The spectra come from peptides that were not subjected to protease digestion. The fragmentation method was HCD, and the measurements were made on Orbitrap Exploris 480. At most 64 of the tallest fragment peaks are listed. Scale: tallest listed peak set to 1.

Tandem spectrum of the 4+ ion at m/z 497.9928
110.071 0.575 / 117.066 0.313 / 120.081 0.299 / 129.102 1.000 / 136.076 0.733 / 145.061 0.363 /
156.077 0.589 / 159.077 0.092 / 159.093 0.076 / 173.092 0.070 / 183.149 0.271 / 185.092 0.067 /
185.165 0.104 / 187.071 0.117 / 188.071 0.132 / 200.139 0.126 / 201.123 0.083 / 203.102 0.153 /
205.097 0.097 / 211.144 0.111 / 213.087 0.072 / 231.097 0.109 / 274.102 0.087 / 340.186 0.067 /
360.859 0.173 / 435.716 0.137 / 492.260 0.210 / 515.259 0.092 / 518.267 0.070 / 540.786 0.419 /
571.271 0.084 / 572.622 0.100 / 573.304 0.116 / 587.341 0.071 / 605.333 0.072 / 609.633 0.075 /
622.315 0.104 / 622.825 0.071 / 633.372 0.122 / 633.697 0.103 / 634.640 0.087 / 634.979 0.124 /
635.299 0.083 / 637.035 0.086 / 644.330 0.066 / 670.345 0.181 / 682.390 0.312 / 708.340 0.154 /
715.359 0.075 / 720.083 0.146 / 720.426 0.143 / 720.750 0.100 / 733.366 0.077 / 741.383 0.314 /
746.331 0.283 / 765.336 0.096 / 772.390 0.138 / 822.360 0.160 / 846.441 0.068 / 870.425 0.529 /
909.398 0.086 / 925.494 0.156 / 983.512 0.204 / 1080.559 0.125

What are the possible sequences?
SGETAKGDYPLEAVRMQH [0.99]

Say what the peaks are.
Imm-H = 110.071, a2+ = 117.066, Imm-Y = 136.076, b2+ = 145.061, y1+ = 156.077, internal GE-CO = 159.077, internal TA = 173.092, internal PL-CO = 183.149, internal GE = 187.071, internal AK = 200.139, internal ET-CO = 203.102, internal PL = 211.144, internal ET-H2O = 213.087, internal ET = 231.097, b3+ = 274.102, internal PLE = 340.186, y9+++ = 360.859, y7++ = 435.716, y8++ = 492.260, y13+++ = 515.259, y9++ = 540.786, y4+ = 571.271, y15+++ = 572.622, y10++ = 622.315, y17+++ = 634.640, y17+++ M+1 = 634.979, y5+ = 670.345, y12++ = 708.340, y6+ = 741.383, b8+ = 746.331, y13++ = 772.390, y7+ = 870.425, b9+ = 909.398, y8+ = 983.512, y9+ = 1080.559

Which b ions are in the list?
b2, b3, b8 and b9.

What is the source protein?
Pyruvate kinase PKM (PKM, P14618, Homo sapiens), residues 362 to 379.

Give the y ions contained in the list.
y1, y4, y5, y6, y7, y8, y9, y10, y12, y13, y15 and y17.